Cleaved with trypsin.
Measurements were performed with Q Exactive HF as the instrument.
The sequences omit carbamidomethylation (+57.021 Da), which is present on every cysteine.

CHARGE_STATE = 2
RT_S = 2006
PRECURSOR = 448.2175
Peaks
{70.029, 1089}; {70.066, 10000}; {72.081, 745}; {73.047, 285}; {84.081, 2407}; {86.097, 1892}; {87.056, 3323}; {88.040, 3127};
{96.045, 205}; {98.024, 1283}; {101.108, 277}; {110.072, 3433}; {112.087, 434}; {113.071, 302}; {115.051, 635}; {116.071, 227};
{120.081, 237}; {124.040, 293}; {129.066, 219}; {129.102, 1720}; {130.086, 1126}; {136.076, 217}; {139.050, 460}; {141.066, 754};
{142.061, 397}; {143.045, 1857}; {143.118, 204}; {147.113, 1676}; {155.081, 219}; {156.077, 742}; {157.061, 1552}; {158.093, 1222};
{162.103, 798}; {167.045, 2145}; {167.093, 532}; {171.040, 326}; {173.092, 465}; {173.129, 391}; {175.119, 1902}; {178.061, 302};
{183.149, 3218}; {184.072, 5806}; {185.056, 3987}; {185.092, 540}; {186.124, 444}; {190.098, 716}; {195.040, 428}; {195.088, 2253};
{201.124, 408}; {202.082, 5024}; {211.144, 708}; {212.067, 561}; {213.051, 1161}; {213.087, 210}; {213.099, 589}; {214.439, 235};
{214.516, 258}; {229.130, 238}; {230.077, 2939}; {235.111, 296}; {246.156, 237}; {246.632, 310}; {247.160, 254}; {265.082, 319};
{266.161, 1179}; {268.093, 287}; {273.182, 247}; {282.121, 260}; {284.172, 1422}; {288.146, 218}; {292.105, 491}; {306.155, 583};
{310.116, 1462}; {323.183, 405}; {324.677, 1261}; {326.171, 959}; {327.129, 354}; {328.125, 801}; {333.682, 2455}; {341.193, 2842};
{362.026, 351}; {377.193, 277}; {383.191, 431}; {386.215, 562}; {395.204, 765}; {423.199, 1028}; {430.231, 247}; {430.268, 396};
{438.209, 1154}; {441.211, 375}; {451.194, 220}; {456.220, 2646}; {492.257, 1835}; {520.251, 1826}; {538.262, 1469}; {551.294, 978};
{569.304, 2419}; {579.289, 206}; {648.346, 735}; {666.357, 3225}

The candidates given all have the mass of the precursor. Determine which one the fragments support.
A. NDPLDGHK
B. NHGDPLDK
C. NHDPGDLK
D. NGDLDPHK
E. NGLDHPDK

Option A, NDPLDGHK. Matching the b and y ions to the spectrum gives 9 for A, 1 for B, 1 for C, 2 for D and 1 for E.

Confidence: secure
Fragment assignments: 70.066 is immonium P | 84.081 is immonium K-17 | 86.097 is immonium L/I | 87.056 is a(1) | 88.040 is immonium D | 101.108 is immonium K | 110.072 is immonium H | 129.102 is y(1)-18 | 130.086 is y(1)-17 | 147.113 is y(1) | 167.093 is GH-28 internal | 183.149 is PL-28 internal | 185.092 is DP-28 internal | 195.088 is GH internal | 202.082 is a(2) | 211.144 is PL internal | 212.067 is b(2)-18 | 213.051 is b(2)-17 | 213.087 is DP internal | 230.077 is b(2) | 266.161 is y(2)-18 | 284.172 is y(2) | 310.116 is DGH internal | 323.183 is y(3)-18 | 324.677 is y(6)-18^2 | 326.171 is DPL internal | 327.129 is b(3) | 333.682 is y(6)^2 | 341.193 is y(3) | 383.191 is PLDG internal | 423.199 is LDGH internal | 438.209 is y(4)-18 | 456.220 is y(4) | 520.251 is PLDGH internal | 551.294 is y(5)-18 | 569.304 is y(5) | 648.346 is y(6)-18 | 666.357 is y(6)